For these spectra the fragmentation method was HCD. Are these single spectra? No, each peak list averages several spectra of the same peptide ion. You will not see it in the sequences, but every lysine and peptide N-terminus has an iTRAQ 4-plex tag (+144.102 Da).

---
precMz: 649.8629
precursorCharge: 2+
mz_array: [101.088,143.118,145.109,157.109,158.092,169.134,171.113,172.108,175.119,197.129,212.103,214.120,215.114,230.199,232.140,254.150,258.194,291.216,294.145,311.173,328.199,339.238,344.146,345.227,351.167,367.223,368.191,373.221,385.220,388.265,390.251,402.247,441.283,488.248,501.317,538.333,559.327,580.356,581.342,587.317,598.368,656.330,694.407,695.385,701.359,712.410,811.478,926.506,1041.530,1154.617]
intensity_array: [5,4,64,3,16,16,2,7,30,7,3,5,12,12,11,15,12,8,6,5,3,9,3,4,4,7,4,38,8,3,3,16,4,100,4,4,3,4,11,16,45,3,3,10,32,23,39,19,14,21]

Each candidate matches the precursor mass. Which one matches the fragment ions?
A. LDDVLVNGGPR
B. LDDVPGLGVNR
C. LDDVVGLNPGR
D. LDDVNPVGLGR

D. The b and y ion matches total 9 for A, 9 for B, 10 for C and 15 for D.

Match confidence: 0.99
Peak annotations:
internal GL-CO: 143.118
whole tag: 145.109
y1-H2O: 157.109
y1-NH3: 158.092
internal PV-CO: 169.134
internal GL: 171.113
y1: 175.119
internal PV: 197.129
internal NP: 212.103
internal VN: 214.120
y2-NH3: 215.114
a1: 230.199
y2: 232.140
internal PVG: 254.150
b1: 258.194
internal VNP: 311.173
y3-NH3: 328.199
y3: 345.227
internal NPVG: 368.191
b2: 373.221
y4-NH3: 385.220
y4: 402.247
b3: 488.248
y5: 501.317
a4: 559.327
y6-NH3: 581.342
b4: 587.317
y6: 598.368
y7-NH3: 695.385
b5: 701.359
y7: 712.410
y8: 811.478
y9: 926.506
y10: 1041.530